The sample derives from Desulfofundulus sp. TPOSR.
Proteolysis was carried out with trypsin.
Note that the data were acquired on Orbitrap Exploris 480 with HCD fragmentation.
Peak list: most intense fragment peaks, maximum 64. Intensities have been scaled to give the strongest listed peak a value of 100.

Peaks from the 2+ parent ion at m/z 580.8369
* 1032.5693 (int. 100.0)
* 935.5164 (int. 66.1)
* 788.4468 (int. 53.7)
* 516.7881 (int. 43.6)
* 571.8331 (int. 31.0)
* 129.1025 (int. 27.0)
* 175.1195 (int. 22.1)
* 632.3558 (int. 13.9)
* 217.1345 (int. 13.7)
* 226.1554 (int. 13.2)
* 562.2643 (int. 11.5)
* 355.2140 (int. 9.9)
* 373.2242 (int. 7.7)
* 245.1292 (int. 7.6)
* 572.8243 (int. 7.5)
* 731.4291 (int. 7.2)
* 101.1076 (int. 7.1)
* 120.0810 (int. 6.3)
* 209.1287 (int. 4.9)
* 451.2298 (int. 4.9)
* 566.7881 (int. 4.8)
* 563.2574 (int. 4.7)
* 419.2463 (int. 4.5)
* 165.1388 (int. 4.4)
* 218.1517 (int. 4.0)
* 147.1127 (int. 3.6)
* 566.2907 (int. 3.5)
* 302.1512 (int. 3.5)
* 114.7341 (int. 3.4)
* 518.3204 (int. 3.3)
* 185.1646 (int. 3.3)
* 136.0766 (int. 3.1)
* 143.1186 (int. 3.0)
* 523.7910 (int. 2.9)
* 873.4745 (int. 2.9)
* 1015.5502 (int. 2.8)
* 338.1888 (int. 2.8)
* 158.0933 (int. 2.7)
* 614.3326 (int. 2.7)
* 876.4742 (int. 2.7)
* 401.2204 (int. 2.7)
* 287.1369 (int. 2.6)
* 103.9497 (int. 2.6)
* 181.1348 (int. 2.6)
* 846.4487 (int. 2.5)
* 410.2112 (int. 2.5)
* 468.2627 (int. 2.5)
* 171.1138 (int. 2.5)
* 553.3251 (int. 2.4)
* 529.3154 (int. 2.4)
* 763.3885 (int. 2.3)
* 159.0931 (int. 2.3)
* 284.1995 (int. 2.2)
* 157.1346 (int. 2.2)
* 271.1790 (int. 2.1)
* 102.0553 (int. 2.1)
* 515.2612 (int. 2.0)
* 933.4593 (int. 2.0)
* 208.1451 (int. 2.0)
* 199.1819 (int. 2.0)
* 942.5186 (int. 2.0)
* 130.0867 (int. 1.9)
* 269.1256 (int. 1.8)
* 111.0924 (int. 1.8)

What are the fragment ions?
y9 = 1032.5693 | y8 = 935.5164 | y7 = 788.4468 | y9++ = 516.7881 | parent-H2O++ = 571.8331 | y1 = 175.1195 | y5 = 632.3558 | internal-PF-CO = 217.1345 | b2 = 226.1554 | b3-H2O = 355.2140 | b3 = 373.2242 | internal-PF = 245.1292 | y6 = 731.4291 | a1 = 101.1076 | imm. F = 120.0810 | b2-NH3 = 209.1287 | y3 = 419.2463 | internal-PFG = 302.1512 | b8 = 873.4745 | y9-NH3 = 1015.5502 | y1-NH3 = 158.0933 | internal-PFGVNV = 614.3326 | internal-PFGV = 401.2204 | y8++ = 468.2627 | b5 = 529.3154 | y2-NH3 = 271.1790 | internal-PFGVN = 515.2612 | b2-H2O = 208.1451

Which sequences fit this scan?
KPFGVNVMLR (99%)